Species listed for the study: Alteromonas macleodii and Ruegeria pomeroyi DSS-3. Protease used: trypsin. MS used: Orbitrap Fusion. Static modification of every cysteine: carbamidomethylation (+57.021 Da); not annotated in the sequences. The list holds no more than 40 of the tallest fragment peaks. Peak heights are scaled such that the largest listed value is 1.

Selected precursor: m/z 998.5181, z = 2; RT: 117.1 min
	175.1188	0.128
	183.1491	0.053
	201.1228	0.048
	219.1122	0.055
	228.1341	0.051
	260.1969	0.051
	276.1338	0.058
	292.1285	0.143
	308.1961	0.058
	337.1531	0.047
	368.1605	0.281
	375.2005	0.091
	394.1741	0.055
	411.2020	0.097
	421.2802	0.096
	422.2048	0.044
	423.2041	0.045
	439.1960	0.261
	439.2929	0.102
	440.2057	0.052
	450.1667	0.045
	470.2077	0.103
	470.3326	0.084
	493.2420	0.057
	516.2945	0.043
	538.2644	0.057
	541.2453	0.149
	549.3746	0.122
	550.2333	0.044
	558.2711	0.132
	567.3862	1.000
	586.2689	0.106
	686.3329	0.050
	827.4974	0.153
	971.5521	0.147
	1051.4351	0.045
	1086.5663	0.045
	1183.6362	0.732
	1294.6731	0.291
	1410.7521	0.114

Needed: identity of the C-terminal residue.
Lysine, written K.

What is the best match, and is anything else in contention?
FGYAFVQPDGSPYPPILK
P(correct): 0.99

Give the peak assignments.
| m/z | ion |
|---|---|
| 219.1122 | internal-AF |
| 228.1341 | internal-VQ |
| 260.1969 | y2 |
| 292.1285 | internal-GYA |
| 308.1961 | internal-PPI |
| 368.1605 | b3 |
| 375.2005 | internal-FVQ |
| 411.2020 | a4 |
| 421.2802 | internal-PPIL |
| 439.1960 | b4 |
| 470.3326 | y4 |
| 558.2711 | a5 |
| 567.3862 | y5 |
| 586.2689 | b5 |
| 827.4974 | y7 |
| 971.5521 | y9 |
| 1086.5663 | y10 |
| 1183.6362 | y11 |
| 1294.6731 | y12-NH3 |
| 1410.7521 | y13 |